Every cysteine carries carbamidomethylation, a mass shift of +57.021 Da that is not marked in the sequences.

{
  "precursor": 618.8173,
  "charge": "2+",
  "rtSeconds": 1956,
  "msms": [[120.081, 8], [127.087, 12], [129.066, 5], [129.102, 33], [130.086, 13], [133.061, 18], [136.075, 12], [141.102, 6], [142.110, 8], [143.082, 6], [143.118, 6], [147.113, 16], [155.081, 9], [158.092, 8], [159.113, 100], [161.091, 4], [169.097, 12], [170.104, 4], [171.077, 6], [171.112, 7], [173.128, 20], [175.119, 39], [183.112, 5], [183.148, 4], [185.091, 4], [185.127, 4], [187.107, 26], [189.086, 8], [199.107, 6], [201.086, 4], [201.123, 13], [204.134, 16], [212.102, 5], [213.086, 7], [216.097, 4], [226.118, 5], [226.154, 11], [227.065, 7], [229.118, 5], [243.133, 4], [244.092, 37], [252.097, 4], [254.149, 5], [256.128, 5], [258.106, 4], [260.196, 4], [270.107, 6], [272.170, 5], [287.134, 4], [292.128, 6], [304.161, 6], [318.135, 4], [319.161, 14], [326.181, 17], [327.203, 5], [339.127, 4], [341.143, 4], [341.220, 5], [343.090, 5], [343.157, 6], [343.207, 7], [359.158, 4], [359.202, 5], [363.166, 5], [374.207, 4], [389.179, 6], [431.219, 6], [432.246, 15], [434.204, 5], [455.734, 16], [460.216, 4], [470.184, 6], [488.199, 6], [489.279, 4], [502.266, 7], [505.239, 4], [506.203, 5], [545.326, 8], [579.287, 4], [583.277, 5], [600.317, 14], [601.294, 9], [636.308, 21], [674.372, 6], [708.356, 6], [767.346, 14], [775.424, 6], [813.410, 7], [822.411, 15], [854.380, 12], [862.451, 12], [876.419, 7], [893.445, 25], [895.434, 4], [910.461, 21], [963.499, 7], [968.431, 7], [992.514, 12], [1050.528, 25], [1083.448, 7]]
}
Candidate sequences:
- SVSTSTEIIN(deam)GK	99%
Modifications: deamidation on N10
Formula: C51H89N13O22
Calculated mass: 1235.6245 Da
Backbone bonds with an ion: 10 of 11
Protein match: DnaJ homolog subfamily B member 3 (Dnajb3, O35723)
Location: 191-202
Species: Mus musculus
Precursor neutral mass: 1235.620 Da
Order taken from the database: S1-V2
Peak labels: 147.113 y1 | 204.134 y2 | 319.161 y3 | 432.246 y4 | 545.326 y5 | 674.372 y6 | 775.424 y7 | 862.451 y8 | 963.499 y9 | 1050.528 y10 | 187.107 b2 | 129.102 y1-18 | 130.086 y1-17 | 169.097 b2-18 | 256.128 b3-18 | 159.113 a2

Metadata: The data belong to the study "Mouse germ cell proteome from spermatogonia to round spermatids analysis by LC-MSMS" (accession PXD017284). Source organism: Mus musculus. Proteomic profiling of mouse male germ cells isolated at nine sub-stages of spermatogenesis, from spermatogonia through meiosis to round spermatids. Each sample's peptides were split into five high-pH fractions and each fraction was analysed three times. The sample was digested using trypsin. How were the spectra acquired? On Q Exactive HF, using HCD.